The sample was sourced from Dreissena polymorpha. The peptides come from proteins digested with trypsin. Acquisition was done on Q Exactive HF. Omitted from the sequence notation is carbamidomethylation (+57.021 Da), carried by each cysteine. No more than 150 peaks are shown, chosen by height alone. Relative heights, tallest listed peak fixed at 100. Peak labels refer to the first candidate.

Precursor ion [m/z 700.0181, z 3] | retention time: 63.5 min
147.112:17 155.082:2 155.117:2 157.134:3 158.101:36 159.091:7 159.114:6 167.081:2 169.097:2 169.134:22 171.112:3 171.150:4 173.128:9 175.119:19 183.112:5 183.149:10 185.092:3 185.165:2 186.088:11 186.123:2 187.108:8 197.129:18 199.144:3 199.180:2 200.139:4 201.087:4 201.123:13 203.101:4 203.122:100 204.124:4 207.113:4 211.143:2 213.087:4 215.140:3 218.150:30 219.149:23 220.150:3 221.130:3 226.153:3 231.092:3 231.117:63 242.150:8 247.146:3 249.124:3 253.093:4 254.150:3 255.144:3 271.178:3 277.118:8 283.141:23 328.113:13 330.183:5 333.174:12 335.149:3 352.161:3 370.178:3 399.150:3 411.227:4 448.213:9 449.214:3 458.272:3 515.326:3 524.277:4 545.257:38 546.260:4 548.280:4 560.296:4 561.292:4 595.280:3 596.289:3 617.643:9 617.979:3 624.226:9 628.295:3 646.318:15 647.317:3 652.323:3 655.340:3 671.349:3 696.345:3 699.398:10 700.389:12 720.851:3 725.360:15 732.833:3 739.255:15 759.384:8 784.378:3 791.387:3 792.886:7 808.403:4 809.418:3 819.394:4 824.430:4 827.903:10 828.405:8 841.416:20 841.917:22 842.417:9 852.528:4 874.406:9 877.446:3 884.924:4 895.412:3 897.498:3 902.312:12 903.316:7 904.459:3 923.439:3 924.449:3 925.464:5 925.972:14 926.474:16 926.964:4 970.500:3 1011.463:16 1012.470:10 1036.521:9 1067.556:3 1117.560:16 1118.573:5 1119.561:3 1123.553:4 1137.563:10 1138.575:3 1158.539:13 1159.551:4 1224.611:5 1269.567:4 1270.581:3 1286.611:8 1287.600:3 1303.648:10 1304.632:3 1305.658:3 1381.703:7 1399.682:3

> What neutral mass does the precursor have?
It is 2097.032 Da, since (m/z − 1.00728) × 3 gives that value.

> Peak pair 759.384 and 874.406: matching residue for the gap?
Gap 115.022: aspartate (D), residue mass 115.027.

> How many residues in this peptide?
19 amino acid residues.

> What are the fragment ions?
a2 203.122 | b2 231.117 | y5 545.257 | y2 218.150 | internal PGQ 283.141 | y15^2 13C 841.917 | y15^2 841.416 | internal LT-H2O 197.129 | y1 147.112 | y9 1011.463 | y2-NH3 201.123 | internal PDD 328.113 | y10 1158.539 | y3 333.174 | internal GQ 186.088 | y9 13C 1012.470 | y8 874.406 | y15^2 13C2 842.417 | y4 448.213 | internal VS 187.108 | y7 759.384 | internal QL 242.150 | y11 1286.611 | y14^2 792.886 | internal VS-CO 159.114 | b11 1224.611 | b3 330.183 | y17-H2O^2 925.464 | internal HD 253.093 | y5 13C 546.260 | internal VV-CO 171.150 | y16^2 884.924 | y2-H2O 200.139 | internal PGQLQ 524.277 | y10 13C 1159.551 | y11-NH3 1269.567 | internal PD 213.087 | a2 13C 204.124 | internal PDDA 399.150 | internal SP 185.092 | y12 1399.682 | y11-NH3 13C 1270.581 | y14-NH3^2 784.378 | internal PGQLQF 671.349 | internal LT 215.140 | internal VV 199.144 | y6-H2O 628.295 | y4 13C 449.214 | internal SP-H2O 167.081 | internal VS-H2O 169.097 | internal PG 155.082

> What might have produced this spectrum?
  MVVSPGQLQFHDLTPDDAK (confidence 0.90)

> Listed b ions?
b2, b3 and b11.